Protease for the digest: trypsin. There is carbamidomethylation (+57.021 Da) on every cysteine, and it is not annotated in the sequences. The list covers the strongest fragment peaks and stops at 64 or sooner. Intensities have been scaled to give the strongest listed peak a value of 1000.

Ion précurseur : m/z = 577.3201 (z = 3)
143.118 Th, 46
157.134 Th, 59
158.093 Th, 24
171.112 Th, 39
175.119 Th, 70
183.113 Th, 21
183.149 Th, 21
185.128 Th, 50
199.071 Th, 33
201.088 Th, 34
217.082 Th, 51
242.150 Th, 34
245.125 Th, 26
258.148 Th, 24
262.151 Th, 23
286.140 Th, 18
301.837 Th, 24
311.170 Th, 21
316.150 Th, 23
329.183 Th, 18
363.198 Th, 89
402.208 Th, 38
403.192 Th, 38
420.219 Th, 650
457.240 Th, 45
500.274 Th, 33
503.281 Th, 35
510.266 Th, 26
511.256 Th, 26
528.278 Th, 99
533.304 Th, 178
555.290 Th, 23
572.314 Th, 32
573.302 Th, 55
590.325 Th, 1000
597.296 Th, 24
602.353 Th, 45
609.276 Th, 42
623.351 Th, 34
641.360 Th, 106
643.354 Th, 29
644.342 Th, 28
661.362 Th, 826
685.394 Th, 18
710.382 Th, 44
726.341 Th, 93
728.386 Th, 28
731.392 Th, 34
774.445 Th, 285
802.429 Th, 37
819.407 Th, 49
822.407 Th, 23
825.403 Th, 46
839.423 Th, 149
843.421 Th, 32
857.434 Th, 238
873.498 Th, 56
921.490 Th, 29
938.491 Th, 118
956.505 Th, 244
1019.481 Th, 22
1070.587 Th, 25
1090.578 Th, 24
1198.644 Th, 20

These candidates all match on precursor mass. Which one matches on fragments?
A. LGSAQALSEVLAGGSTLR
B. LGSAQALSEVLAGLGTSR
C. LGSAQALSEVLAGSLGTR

LGSAQALSEVLAGLGTSR, labeled B. Matching b and y ions: 14 for A, 16 for B and 14 for C.

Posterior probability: 99%
Annotated peaks:
- y(6), 590.325
- y(7), 661.362
- y(4), 420.219
- y(8), 774.445
- b(10), 956.505
- b(9), 857.434
- y(5), 533.304
- b(9)-H2O, 839.423
- b(10)-H2O, 938.491
- b(7), 641.360
- b(6), 528.278
- y(3), 363.198
- y(1), 175.119
- internal AL-CO, 157.134
- y(6)-NH3, 573.302
- internal SE, 217.082
- internal AL, 185.128
- a(2), 143.118
- b(5), 457.240
- b(8)-H2O, 710.382
- b(2), 171.112
- y(4)-NH3, 403.192
- y(4)-H2O, 402.208
- b(7)-H2O, 623.351
- internal LAG, 242.150
- internal SE-H2O, 199.071
- y(6)-H2O, 572.314
- y(7)-H2O, 643.354
- y(7)-NH3, 644.342
- b(8), 728.386
- y(2)-NH3, 245.125
- b(6)-NH3, 511.256
- b(6)-H2O, 510.266
- y(1)-NH3, 158.093
- y(2), 262.151
- internal SEV, 316.150
- b(4)-H2O, 311.170
- b(4), 329.183